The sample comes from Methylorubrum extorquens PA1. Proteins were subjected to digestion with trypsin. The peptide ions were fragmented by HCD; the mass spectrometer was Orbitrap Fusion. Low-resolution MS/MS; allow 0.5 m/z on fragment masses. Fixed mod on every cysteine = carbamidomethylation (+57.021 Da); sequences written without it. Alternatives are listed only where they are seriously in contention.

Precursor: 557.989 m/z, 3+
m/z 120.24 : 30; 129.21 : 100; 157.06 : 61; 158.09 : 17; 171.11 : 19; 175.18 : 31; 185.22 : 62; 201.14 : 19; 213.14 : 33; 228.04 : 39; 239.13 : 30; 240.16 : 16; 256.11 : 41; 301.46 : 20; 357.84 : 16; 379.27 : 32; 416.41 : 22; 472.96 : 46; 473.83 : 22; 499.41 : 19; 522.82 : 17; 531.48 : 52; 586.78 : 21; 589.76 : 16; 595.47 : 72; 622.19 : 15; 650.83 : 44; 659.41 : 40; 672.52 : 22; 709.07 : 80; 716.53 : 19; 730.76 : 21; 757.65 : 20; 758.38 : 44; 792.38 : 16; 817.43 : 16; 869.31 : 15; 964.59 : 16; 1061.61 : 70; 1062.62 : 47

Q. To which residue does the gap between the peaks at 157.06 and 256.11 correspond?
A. The gap equals 99.05 and corresponds to valine (V), which has a residue mass of 99.07.

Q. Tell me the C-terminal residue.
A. R = arginine.

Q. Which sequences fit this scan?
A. (+43.01)-LVVQKPFSQADLKR (probable)

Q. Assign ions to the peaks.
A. 175.18 (y1+); 416.41 (y3+); 817.43 (y7+); 964.59 (y8+); 1061.61 (y9+); 595.47 (y10++); 659.41 (y11++); 709.07 (y12++); 472.96 (y12+++); 758.38 (y13++); 157.06 (b1+); 256.11 (b2+); 129.21 (a1+); 228.04 (a2+); 531.48 (y4+ or y9++); 120.24 (imm F); 1062.62 (y9+ iso1)

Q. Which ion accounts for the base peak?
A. The annotation at m/z 129.21 is a1+, which stands for the first residue (L), charge 1+, minus CO.